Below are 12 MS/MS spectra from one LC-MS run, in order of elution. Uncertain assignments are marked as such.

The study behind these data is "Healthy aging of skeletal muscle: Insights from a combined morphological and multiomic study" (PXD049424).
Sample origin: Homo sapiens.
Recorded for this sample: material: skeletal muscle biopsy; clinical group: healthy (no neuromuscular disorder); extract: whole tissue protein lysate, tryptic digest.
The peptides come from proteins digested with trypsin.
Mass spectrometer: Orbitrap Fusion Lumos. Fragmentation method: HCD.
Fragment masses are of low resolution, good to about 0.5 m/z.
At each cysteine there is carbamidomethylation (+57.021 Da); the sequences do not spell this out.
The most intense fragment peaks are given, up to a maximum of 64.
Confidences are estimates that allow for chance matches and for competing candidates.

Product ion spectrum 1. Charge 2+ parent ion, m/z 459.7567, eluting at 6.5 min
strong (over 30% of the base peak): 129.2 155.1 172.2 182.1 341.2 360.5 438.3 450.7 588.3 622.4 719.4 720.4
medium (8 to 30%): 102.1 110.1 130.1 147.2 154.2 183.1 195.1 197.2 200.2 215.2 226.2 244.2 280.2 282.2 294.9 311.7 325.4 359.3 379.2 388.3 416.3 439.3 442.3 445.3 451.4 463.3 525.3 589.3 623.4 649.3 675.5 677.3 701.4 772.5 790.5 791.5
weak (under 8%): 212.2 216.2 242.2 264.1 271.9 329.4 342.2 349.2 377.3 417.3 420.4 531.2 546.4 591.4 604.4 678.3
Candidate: QAPPSPPPK
Probability: 99%
Monoisotopic mass: 917.4971 Da
Explained intensity: 64%
Bond coverage: 8 of 8
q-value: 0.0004
Source protein: Ryanodine receptor 1 (RYR1, P21817)
Observed mass: 917.499 Da
Explained peaks: y1 +K at 147.2 | y2 +P at 244.2 | y3 +P at 341.2 | y4 +P at 438.3 | y5 +S at 525.3 | y6 +P at 622.4 | y6^2 at 311.7 | y7 +P at 719.4 | y7^2 at 360.5 | y8 +A at 790.5 | b2 +QA at 200.2 | b7 at 675.5 | b8 +P at 772.5 | y1-H2O at 129.2 | y2-H2O at 226.2 | y4-H2O at 420.4 | y6-H2O at 604.4 | y7-H2O at 701.4 | b2-H2O at 182.1 | b3-NH3 at 280.2 | b4-NH3 at 377.3 | b5-H2O at 463.3 | a2 at 172.2 | p-H2O^2 at 450.7 | y4 13C at 439.3 | y6 13C at 623.4 | y7 13C at 720.4 | y8 13C at 791.5

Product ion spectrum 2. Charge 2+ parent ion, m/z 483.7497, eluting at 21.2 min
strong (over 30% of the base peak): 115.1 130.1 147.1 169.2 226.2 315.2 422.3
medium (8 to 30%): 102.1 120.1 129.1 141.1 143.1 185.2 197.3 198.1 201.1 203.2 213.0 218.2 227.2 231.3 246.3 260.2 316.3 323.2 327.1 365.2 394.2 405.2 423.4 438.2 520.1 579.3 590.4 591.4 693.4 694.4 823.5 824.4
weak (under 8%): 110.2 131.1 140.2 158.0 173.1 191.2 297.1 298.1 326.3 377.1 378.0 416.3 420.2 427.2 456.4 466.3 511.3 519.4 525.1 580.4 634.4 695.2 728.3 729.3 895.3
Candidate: ETPQPVPAQ
Probability: 98%
Monoisotopic mass: 965.4818 Da
Explained intensity: 36%
Bond coverage: 5 of 8
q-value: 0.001
Source protein: Ankyrin repeat domain-containing protein 2 (ANKRD2, Q9GZV1)
Observed mass: 965.485 Da
Explained peaks: y1 +Q at 147.1 | y2 +A at 218.2 | y3 +P at 315.2 | y5 +PV at 511.3 | b2 +ET at 231.3 | b4 +PQ at 456.4 | y1-H2O at 129.1 | y1-NH3 at 130.1 | y2-NH3 at 201.1 | y3-H2O at 297.1 | y3-NH3 at 298.1 | b2-H2O at 213.0 | b4-H2O at 438.2 | b6-H2O at 634.4 | a1 at 102.1 | a2 at 203.2

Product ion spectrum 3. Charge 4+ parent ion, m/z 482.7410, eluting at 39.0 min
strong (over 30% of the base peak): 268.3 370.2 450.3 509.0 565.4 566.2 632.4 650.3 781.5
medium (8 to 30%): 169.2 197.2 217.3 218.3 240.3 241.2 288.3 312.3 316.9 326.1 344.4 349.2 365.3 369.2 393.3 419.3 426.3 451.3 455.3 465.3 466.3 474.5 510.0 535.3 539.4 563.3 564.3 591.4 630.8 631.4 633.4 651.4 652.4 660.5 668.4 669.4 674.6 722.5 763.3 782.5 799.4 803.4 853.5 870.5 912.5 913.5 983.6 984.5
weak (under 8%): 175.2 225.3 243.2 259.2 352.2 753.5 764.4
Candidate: EGSHGLSMLGRPDIEMAK
Probability: 90%
Monoisotopic mass: 1926.9292 Da
Explained intensity: 43%
Bond coverage: 8 of 17
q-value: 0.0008
Source protein: Nebulin (NEB, P20929)
Observed mass: 1926.935 Da
Explained peaks: y2 +AK at 218.3 | y3 +M at 349.2 | y3^2 at 175.2 | y5 +IE at 591.4 | y7 +PD at 803.4 | y9^2 +GR at 509.0 | y10^2 +L at 565.4 | y11^2 +M at 630.8 | y12^2 +S at 674.6 | b7 at 668.4 | b8 +M at 799.4 | b9 +L at 912.5 | b2-H2O at 169.2 | b4-H2O at 393.3 | b7-H2O at 650.3 | b13-H2O^2 at 660.5 | y12^3 or b5-H2O at 450.3 | b11^2 or b6-H2O at 563.3 | b8-H2O or b15-H2O^2 at 781.5 | b7-H2O 13C at 651.4 | b9 13C at 913.5

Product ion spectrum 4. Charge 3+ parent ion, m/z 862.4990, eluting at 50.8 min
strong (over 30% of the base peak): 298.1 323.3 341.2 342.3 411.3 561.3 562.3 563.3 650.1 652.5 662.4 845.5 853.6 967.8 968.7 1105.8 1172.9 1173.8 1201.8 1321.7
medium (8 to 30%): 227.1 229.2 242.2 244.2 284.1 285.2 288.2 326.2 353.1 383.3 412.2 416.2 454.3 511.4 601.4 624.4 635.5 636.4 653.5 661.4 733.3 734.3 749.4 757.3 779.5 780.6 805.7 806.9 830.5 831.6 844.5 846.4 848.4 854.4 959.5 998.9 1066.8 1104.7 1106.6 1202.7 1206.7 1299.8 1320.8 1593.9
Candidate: KLPEAIPPKPESPPPEVPEVLPPK
Probability: 90%
Monoisotopic mass: 2584.4516 Da
Explained intensity: 34%
Bond coverage: 10 of 23
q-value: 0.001
Source protein: Isoform 12 of Titin (TTN, Q8WZ42-12)
Observed mass: 2584.475 Da
Explained peaks: y2 +PK at 244.2 | y3 +P at 341.2 | y4 +L at 454.3 | y7 +PEV at 779.5 | y10 +PEV at 1104.7 | y11 +P at 1201.8 | y12^2 +P at 650.1 | y15^2 +PES at 806.9 | y18^2 +PPK at 967.8 | y22^2 at 1172.9 | b2 +KL at 242.2 | b6 at 652.5 | b20^2 at 1066.8 | y2-NH3 at 227.1 | y3-H2O at 323.3 | y15-H2O at 1593.9 | a5 at 511.4 | a6 at 624.4 | y11 13C at 1202.7

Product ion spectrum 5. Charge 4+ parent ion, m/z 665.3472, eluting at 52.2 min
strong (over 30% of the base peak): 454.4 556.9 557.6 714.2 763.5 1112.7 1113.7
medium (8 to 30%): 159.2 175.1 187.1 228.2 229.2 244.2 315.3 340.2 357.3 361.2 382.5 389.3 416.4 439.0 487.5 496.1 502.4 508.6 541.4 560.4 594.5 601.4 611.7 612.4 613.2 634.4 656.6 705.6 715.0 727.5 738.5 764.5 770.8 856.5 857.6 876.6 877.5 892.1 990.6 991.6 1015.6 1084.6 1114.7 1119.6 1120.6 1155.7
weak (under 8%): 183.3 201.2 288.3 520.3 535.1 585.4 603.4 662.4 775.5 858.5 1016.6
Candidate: TPLHANELNEIDAQPGGYHVLTLR
Probability: 99%
Monoisotopic mass: 2657.3562 Da
Explained intensity: 59%
Bond coverage: 16 of 23
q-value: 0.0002
Source protein: Obscurin (OBSCN, Q5VST9)
Observed mass: 2657.360 Da
Explained peaks: y1 +R at 175.1 | y2 +L at 288.3 | y3 +T at 389.3 | y4 +L at 502.4 | y5 +V at 601.4 | y6 +H at 738.5 | y9 +GGY at 1015.6 | y10 +P at 1112.7 | y12^2 +AQ at 656.6 | y13^2 +D at 714.2 | y14^2 +I at 770.8 | y16^2 +NE at 892.1 | b5 at 520.3 | b6 +N at 634.4 | b7 +E at 763.5 | b7^2 at 382.5 | b8 +L at 876.6 | b8^2 at 439.0 | b9 +N at 990.6 | b9^2 at 496.1 | b10 +E at 1119.6 | b10^2 at 560.4 | y10^2 or y15^3 at 556.9 | b7 13C at 764.5 | b8 13C at 877.5 | b9 13C at 991.6 | y9 13C at 1016.6 | y10 13C at 1113.7 | b10 13C at 1120.6

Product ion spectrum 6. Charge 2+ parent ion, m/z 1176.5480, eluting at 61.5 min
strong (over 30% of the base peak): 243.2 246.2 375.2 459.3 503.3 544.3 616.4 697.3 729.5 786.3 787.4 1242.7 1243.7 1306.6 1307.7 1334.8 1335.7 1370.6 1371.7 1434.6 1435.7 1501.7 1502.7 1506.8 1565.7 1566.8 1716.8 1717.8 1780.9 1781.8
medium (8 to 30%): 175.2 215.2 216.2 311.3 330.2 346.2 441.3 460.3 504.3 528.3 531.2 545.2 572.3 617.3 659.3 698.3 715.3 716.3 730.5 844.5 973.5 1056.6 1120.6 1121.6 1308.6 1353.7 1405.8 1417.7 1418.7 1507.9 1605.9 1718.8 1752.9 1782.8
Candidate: LETDISQMQGEM[Oxidation]EDILQEAR
Probability: 90%
Monoisotopic mass: 2351.0621 Da
Explained intensity: 51%
Bond coverage: 16 of 19
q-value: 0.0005
Source protein: Myosin-2 (MYH2, Q9UKX2)
Observed mass: 2351.081 Da
Explained peaks: y1 +R at 175.2 | y2 +A at 246.2 | y3 +E at 375.2 | y4 +Q at 503.3 | y5 +L at 616.4 | y6 +I at 729.5 | y7 +D at 844.5 | y8 +E at 973.5 | y9 +M[Oxidation] at 1120.6 | y11 +GE at 1306.6 | y12 +Q at 1434.6 | y13 +M at 1565.7 | y15 +SQ at 1780.9 | b2 +LE at 243.2 | b4 +TD at 459.3 | b5 +I at 572.3 | b6 +S at 659.3 | b7 +Q at 787.4 | y12-NH3 at 1417.7 | b4-H2O at 441.3 | a2 at 215.2 | a5 at 544.3 | b4 13C at 460.3 | y4 13C at 504.3 | y5 13C at 617.3 | y11 13C at 1307.7 | y12-NH3 13C at 1418.7 | y12 13C at 1435.7 | y13 13C at 1566.8 | y15 13C at 1781.8

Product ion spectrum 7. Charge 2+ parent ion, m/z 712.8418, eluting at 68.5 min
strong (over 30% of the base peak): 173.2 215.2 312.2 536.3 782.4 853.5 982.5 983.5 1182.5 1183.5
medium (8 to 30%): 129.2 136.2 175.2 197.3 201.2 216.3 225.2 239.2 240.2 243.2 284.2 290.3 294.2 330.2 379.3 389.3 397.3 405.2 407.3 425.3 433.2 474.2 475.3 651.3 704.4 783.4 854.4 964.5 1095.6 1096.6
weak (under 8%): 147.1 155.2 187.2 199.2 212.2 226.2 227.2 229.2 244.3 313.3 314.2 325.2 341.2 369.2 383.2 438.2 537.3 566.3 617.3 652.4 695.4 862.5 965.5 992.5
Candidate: EISIEAMDFVDR
Probability: 99%
Monoisotopic mass: 1423.6653 Da
Explained intensity: 67%
Bond coverage: 10 of 11
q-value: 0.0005
Source protein: Titin (TTN, Q8WZ42)
Observed mass: 1423.669 Da
Explained peaks: y1 +R at 175.2 | y2 +D at 290.3 | y3 +V at 389.3 | y4 +F at 536.3 | y5 +D at 651.3 | y6 +M at 782.4 | y7 +A at 853.5 | y8 +E at 982.5 | y9 +I at 1095.6 | y10 +S at 1182.5 | b2 +EI at 243.2 | b3 +S at 330.2 | y8-H2O at 964.5 | b2-H2O at 225.2 | b3-H2O at 312.2 | b4-H2O at 425.3 | a2 at 215.2 | y4 13C at 537.3 | y5 13C at 652.4 | y6 13C at 783.4 | y7 13C at 854.4 | y8 13C at 983.5 | y9 13C at 1096.6 | y10 13C at 1183.5

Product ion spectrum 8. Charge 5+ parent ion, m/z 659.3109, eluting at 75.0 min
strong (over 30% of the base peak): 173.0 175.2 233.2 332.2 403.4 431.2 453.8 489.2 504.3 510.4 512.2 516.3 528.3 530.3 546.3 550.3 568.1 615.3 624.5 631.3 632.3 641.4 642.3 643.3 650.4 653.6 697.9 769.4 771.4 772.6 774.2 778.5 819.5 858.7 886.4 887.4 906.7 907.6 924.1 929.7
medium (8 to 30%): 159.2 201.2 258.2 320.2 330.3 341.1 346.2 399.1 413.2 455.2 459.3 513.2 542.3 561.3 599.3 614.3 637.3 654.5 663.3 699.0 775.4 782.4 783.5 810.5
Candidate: ATGGGYESDDAYHNAELFFLDIHNIHVMR
Probability: 90%
Monoisotopic mass: 3291.5044 Da
Explained intensity: 9%
Bond coverage: 5 of 28
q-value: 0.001
Source protein: Myotubularin (MTM1, Q13496)
Observed mass: 3291.518 Da
Explained peaks: y1 +R at 175.2 | y4 +HVM at 542.3 | y6 +NI at 769.4 | y23^3 at 929.7 | b2 +AT at 173.0 | y5-H2O at 637.3

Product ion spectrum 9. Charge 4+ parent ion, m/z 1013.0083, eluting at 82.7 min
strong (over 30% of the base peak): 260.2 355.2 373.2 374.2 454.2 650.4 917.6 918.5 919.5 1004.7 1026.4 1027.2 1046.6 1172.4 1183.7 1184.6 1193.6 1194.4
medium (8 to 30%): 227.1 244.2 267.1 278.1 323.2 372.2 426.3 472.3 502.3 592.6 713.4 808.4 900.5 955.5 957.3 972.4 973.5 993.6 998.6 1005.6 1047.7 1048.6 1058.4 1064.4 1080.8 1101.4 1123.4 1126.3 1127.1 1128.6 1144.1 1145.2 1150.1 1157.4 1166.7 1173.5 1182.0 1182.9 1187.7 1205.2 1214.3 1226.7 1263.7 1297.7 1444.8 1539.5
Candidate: EDQVMQQNPPKFDKIEDMAM[Oxidation]LTFLHEPAVLYNLK
Probability: 55%
Runners-up: EDQVMQQNPPKFDKIEDM[Oxidation]AMLTFLHEPAVLYNLK - 35%
Source protein: Myosin-7 (MYH7, P12883)
Observed mass: 4048.004 Da
Explained peaks (top candidate): y2 +LK at 260.2 | y3 +N at 374.2 | y5 +LY at 650.4 | y8 +PAV at 917.6 | y9 +E at 1046.6 | y10 +H at 1183.7 | y10^2 at 592.6 | y19^2 at 1126.3 | y26^3 at 1026.4 | y27^3 +N at 1064.4 | y30^3 +MQQ at 1193.6 | b3 +EDQ at 373.2 | b4 +V at 472.3 | b8 at 973.5 | b19^2 at 1123.4 | b2-H2O at 227.1 | b3-H2O at 355.2 | b4-H2O at 454.2 | y8 13C at 918.5 | y9 13C at 1047.7 | y10 13C at 1184.6

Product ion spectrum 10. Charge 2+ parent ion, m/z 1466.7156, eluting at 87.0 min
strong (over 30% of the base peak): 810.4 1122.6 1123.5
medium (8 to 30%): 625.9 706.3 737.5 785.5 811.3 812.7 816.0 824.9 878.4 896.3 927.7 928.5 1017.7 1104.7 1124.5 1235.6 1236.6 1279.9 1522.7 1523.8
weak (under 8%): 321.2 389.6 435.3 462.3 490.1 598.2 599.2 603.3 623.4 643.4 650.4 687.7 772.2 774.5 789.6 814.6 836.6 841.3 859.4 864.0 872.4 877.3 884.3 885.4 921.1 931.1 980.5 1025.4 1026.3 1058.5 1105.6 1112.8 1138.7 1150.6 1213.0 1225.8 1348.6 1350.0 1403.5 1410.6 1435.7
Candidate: VTTTYNQSPASFLSSILPSQPDYNSSK
Probability: 90%
Monoisotopic mass: 2931.4138 Da
Explained intensity: 53%
Bond coverage: 11 of 26
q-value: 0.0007
Source protein: Myotilin (MYOT, Q9UBF9)
Observed mass: 2931.417 Da
Explained peaks: y3 +SSK at 321.2 | y4 +N at 435.3 | y5 +Y at 598.2 | y7 +PD at 810.4 | y9 +SQ at 1025.4 | y10 +P at 1122.6 | y11 +L at 1235.6 | y12 +I at 1348.6 | y13 +S at 1435.7 | y14 +S at 1522.7 | b11 at 1150.6 | b13 +FL at 1410.6 | b8-NH3 at 878.4 | y7 13C at 811.3 | y10 13C at 1123.5 | y11 13C at 1236.6 | y14 13C at 1523.8

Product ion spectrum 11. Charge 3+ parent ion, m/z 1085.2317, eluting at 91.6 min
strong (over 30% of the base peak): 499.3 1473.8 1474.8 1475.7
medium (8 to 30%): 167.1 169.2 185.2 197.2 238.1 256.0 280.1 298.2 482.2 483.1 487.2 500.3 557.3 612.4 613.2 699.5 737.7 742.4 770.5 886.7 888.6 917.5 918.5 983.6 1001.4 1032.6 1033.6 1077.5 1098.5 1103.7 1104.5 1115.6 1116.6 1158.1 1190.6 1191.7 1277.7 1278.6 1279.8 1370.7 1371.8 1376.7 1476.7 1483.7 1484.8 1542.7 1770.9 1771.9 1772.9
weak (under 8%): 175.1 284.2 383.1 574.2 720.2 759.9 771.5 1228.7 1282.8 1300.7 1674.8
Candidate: ASSQLSGQELNPSALPSLPVSSADFASLPNLR
Probability: 99%
Monoisotopic mass: 3252.6626 Da
Explained intensity: 70%
Bond coverage: 18 of 31
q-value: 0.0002
Source protein: Muscular LMNA-interacting protein (MLIP, Q5VWP3)
Observed mass: 3252.673 Da
Explained peaks: y1 +R at 175.1 | y4 +PNL at 499.3 | y5 +L at 612.4 | y6 +S at 699.5 | y7 +A at 770.5 | y8 +F at 917.5 | y10 +AD at 1103.7 | y11 +S at 1190.6 | y12 +S at 1277.7 | y13 +V at 1376.7 | y14 +P at 1473.8 | y17 +PSL at 1770.9 | b5 at 487.2 | b6 +S at 574.2 | b9 +GQE at 888.6 | b10 +L at 1001.4 | b11 +N at 1115.6 | b14 +PSA at 1370.7 | b15 +L at 1483.7 | y4-NH3 at 482.2 | b6-NH3 at 557.3 | b10-H2O at 983.6 | b11-NH3 at 1098.5 | b8-NH3 or b15^2 at 742.4 | y9 or b21^2 at 1032.6 | y4 13C at 500.3 | y7 13C at 771.5 | y8 13C at 918.5 | y10 13C at 1104.5 | b11 13C at 1116.6 | y11 13C at 1191.7 | y12 13C at 1278.6 | b14 13C at 1371.8 | y14 13C at 1474.8 | b15 13C at 1484.8 | y17 13C at 1771.9

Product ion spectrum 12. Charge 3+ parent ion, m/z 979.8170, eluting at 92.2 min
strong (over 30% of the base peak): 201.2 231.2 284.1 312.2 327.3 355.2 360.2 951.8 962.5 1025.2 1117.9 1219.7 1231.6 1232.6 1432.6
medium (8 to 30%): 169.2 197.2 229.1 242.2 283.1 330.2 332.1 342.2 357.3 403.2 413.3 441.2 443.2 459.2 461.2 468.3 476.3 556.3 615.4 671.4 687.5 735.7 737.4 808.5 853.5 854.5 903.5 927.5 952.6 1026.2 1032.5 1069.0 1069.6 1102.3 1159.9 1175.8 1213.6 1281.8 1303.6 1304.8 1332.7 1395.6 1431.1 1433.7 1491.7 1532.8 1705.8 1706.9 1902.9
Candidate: EVTEETISFPVSSVESALEHEYDLVK
Probability: 90%
Monoisotopic mass: 2936.4179 Da
Explained intensity: 33%
Bond coverage: 11 of 25
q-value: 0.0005
Source protein: Cardiomyopathy-associated protein 5 (CMYA5, Q8N3K9)
Observed mass: 2936.429 Da
Explained peaks: y7 at 903.5 | y8 +E at 1032.5 | y11 +SAL at 1303.6 | y12 +E at 1432.6 | y15 +SSV at 1705.8 | y15^2 at 853.5 | y17^2 +PV at 951.8 | y18^2 +F at 1025.2 | y19^2 +S at 1069.0 | y21^2 +TI at 1175.8 | b3 +EVT at 330.2 | b4 +E at 459.2 | y3-NH3 at 342.2 | b3-H2O at 312.2 | b4-H2O at 441.2 | b6-H2O at 671.4 | a2 at 201.2 | b2 or y2-NH3 at 229.1 | y12 13C at 1433.7 | y15 13C at 1706.9